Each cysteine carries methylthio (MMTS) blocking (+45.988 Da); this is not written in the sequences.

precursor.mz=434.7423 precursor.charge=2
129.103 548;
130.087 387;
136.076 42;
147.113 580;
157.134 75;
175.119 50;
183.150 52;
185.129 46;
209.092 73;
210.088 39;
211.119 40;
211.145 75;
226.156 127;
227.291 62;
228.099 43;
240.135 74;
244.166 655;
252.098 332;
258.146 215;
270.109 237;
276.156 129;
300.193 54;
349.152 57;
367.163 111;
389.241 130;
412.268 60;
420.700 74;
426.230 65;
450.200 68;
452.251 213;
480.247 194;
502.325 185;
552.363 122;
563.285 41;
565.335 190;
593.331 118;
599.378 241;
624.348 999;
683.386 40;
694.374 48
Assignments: 147.113 y1 +K, 276.156 y2 +E, 389.241 y3 +L, 480.247 b4, 593.331 b5 +L, 129.103 y1-H2O, 130.087 y1-NH3, 258.146 y2-H2O, 452.251 a4, 565.335 a5, 426.230 precursor-NH3++, 136.076 imm. Y
Call: KYSTLEK
Assignment confidence: 50%
Other candidates: GPPEVLEK (5%)
Observed mass: 867.470 Da

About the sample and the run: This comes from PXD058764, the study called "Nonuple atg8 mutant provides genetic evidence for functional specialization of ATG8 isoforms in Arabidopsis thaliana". Sample species: Arabidopsis thaliana. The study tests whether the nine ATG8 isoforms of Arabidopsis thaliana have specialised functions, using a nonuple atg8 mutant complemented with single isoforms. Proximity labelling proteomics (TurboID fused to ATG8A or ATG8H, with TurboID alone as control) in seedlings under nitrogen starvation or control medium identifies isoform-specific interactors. Recorded for this sample: strain: Col-0; material: seedlings, 7-day-old; extract: streptavidin pull-down of biotinylated proteins, on-bead trypsin digest. The protease here was trypsin. Setup: Orbitrap Exploris 480, HCD.